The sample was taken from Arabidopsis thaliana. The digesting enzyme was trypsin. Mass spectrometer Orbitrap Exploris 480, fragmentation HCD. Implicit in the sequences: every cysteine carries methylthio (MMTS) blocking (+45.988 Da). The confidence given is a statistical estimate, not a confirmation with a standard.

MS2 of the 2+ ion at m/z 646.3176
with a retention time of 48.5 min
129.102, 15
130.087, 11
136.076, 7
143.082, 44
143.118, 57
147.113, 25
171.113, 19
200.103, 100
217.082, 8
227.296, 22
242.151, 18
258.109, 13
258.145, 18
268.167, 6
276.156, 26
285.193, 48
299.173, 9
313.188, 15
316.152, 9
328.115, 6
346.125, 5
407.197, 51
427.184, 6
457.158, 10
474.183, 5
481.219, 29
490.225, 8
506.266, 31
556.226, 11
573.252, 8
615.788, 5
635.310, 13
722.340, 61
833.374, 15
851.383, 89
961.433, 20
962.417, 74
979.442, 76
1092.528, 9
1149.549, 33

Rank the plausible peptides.
AAGLQESEVMEK 0.90

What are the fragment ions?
{"129.102": "y1-H2O+", "130.087": "y1-NH3+", "143.082": "b2+", "143.118": "internal-GL-CO", "147.113": "y1+", "171.113": "internal-GL", "200.103": "b3+", "217.082": "internal-ES", "242.151": "internal-LQ", "258.109": "internal-QE", "258.145": "y2-H2O+", "276.156": "y2+", "285.193": "a4+", "299.173": "internal-GLQ", "313.188": "b4+", "316.152": "internal-SEV", "328.115": "internal-ESE-H2O", "346.125": "internal-ESE", "407.197": "y3+", "474.183": "internal-QESE", "481.219": "y8-H2O++", "490.225": "y8++", "506.266": "y4+", "635.310": "y5+", "722.340": "y6+", "833.374": "y7-H2O+", "851.383": "y7+", "961.433": "y8-H2O+", "962.417": "y8-NH3+", "979.442": "y8+", "1092.528": "y9+", "1149.549": "y10+"}

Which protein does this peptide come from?
Early endosome antigen (PICC, F4ISU2), residues 757 to 768 (not unique: other genes encoding it, 1).